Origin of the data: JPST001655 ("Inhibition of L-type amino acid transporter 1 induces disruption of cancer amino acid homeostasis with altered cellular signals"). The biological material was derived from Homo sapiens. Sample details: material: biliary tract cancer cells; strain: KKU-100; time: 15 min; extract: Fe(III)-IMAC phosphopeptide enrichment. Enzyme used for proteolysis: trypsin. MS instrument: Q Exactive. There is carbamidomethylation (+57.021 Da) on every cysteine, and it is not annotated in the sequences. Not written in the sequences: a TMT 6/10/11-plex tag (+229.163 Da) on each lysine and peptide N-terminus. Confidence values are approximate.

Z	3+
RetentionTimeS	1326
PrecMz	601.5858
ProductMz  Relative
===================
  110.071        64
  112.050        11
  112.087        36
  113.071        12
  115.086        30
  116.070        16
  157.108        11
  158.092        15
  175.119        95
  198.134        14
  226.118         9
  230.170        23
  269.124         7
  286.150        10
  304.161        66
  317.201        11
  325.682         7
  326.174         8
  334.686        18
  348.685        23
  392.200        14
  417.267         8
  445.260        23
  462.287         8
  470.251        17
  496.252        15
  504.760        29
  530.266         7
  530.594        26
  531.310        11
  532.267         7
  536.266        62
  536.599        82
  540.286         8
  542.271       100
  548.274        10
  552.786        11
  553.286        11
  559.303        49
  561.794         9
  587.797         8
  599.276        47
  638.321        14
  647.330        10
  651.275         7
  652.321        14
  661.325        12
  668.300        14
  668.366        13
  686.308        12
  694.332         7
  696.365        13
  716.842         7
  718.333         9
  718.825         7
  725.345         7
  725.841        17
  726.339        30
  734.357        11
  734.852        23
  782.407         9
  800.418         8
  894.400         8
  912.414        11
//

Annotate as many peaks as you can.
y1 (175.119); y2 (304.161); b1 (317.201); b2 (445.260); b3 (559.303); b4 (696.365); b4^2 (348.685); b5^2 (392.200); b6^2 (470.251); y1-H2O (157.108); y1-NH3 (158.092); y2-H2O (286.150); y5-H3PO4 (599.276); b3-NH3 (542.271); b7-H3PO4^2 (504.760); b8-H3PO4^2 (553.286); a2 (417.267); a3 (531.310); a4 (668.366); immonium H (110.071); immonium R-NH3 (112.087); tag ion (230.170)

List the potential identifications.
SQNHSRS(ph)PS(ph)EER - highly likely